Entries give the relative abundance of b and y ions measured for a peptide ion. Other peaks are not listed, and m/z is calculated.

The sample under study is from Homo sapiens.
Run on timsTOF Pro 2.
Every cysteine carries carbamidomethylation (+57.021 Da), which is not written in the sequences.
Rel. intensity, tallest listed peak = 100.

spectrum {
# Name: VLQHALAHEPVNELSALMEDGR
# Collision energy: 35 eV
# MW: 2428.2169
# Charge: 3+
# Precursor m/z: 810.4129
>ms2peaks
* 232.140   61 y_2
* 341.218   43 b_3
* 435.751   97 b_8²⁺
* 476.210   63 y_4
* 478.277   61 b_4
* 500.272   85 b_9²⁺
* 549.314   51 b_5
* 598.333   87 b_11²⁺
* 607.250   69 y_5
* 655.354   67 b_12²⁺
* 662.398   72 b_6
* 715.851   75 y_13²⁺
* 719.875   98 b_13²⁺
* 720.334   31 y_6
* 733.436   42 b_7
* 776.418   66 b_14²⁺
* 791.372   15 y_7
* 855.452   39 b_16²⁺
* 870.494   15 b_8
* 878.404   100 y_8
* 884.420   34 y_16²⁺
* 976.481   66 y_18²⁺
* 991.488   55 y_9
* 999.537   34 b_9
* 1045.010   69 y_19²⁺
* 1099.549   69 b_20²⁺
* 1120.530   36 y_10
* 1234.573   33 y_11
}

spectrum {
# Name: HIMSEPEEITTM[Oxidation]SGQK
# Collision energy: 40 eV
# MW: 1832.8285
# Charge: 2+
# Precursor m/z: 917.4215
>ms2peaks
* 251.150   71 b_2
* 382.191   100 b_3
* 419.225   97 y_4
* 566.260   64 y_5
* 598.265   59 b_5
* 667.308   90 y_6
* 768.356   83 y_7
}

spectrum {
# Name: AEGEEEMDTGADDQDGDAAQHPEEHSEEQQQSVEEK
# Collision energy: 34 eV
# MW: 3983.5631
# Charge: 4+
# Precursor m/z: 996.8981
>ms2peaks
* 387.151   65 b_4
* 405.198   73 y_3
* 516.194   80 b_5
* 591.298   45 y_5
* 645.236   100 b_6
* 906.898   18 y_15²⁺
* 992.351   53 b_9
* 1074.975   38 y_18²⁺
}

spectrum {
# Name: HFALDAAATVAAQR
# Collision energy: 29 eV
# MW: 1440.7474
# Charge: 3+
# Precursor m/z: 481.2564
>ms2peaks
* 285.135   14 b_2
* 303.178   31 y_2
* 356.172   15 b_3
* 374.215   43 y_3
* 445.252   100 y_4
* 469.256   40 b_4
* 544.320   87 y_5
* 570.296   19 b_12²⁺
* 584.283   55 b_5
* 645.368   55 y_6
* 655.320   48 b_6
* 716.405   49 y_7
* 726.357   15 b_7
* 787.442   8 y_8
* 797.394   14 b_8
* 898.442   25 b_9
* 973.506   27 y_10
}

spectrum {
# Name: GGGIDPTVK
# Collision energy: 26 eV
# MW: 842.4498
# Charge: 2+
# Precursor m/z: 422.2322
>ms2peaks
* 246.181   17 y_2
* 347.229   32 y_3
* 400.183   16 b_5
* 444.282   100 y_4
* 497.235   10 b_6
* 559.309   48 y_5
* 672.393   30 y_6
* 697.352   12 b_8
* 729.414   24 y_7
* 786.436   9 y_8
}

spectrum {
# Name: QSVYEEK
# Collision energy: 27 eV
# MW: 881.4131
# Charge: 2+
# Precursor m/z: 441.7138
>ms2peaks
* 216.098   1 b_2
* 276.155   29 y_2
* 315.166   11 b_3
* 405.198   36 y_3
* 478.230   7 b_4
* 568.261   100 y_4
* 607.272   8 b_5
* 667.330   23 y_5
* 736.315   6 b_6
* 754.362   13 y_6
}

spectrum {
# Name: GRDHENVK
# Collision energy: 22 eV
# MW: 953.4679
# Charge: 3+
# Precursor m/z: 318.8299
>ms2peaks
* 298.133   91 b_5²⁺
* 329.157   20 b_3
* 355.154   100 b_6²⁺
* 360.224   44 y_3
* 466.216   96 b_4
* 709.301   18 b_6
}

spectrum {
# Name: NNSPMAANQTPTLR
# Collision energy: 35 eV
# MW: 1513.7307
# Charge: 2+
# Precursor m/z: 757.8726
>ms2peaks
* 229.093   100 b_2
* 316.125   61 b_3
* 389.251   64 y_3
* 486.303   84 y_4
* 544.218   60 b_5
* 587.351   30 y_5
* 615.255   35 b_6
* 686.293   26 b_7
* 715.410   52 y_6
* 800.336   34 b_8
* 829.453   78 y_7
* 900.490   14 y_8
* 971.527   57 y_9
* 1029.442   73 b_10
* 1199.620   16 y_11
}

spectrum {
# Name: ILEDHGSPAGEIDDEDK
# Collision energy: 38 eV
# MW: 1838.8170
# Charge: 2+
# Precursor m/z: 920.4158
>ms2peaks
* 262.140   42 y_2
* 391.182   62 y_3
* 471.245   13 b_4
* 506.209   74 y_4
* 608.304   33 b_5
* 621.236   51 y_5
* 665.325   55 b_6
* 734.320   14 y_6
* 752.357   13 b_7
* 863.363   100 y_7
* 920.384   66 y_8
* 920.447   58 b_9
* 1088.474   29 y_10
* 1106.511   29 b_11
* 1232.528   66 y_12
}

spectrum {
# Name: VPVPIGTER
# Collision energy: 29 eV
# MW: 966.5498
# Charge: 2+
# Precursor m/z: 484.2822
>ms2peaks
* 296.197   12 b_3
* 405.209   11 y_3
* 462.231   12 y_4
* 575.315   12 y_5
* 672.367   100 y_6
* 771.436   39 y_7
* 868.489   6 y_8
}